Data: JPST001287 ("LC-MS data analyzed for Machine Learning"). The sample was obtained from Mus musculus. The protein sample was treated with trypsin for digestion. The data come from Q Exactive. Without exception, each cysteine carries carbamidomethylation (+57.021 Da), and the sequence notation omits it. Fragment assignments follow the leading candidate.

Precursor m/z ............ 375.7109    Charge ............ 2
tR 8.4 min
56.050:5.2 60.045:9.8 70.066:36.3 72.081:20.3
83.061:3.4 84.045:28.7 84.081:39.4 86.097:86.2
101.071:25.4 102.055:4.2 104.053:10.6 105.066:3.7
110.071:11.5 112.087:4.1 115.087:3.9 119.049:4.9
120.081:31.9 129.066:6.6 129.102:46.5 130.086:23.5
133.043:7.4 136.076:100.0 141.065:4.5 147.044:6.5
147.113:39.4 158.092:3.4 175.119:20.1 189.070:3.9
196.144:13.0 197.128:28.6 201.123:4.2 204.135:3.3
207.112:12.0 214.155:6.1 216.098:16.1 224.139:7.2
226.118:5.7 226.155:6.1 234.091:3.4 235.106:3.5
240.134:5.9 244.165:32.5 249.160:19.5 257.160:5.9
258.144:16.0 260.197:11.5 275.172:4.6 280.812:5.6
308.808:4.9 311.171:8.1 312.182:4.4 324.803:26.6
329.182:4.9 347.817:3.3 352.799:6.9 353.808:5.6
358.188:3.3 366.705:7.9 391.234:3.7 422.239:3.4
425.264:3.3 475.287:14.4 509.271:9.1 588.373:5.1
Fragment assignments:
m/z 147.113: y1
m/z 204.135: y2
m/z 275.172: y3
m/z 475.287: y5
m/z 129.102: y1-H2O
m/z 130.086: y1-NH3
m/z 257.160: y3-H2O
m/z 258.144: y3-NH3
m/z 101.071: a1
m/z 366.705: precursor-H2O^2
m/z 329.182: int(TVAG)
m/z 72.081: imm(V)
m/z 84.045: imm(Q-NH3)
m/z 84.081: imm(K-NH3)
m/z 120.081: imm(F)
Putative IDs:
1. QFTVAGK, 0.55
2. QFTGGLK, 0.35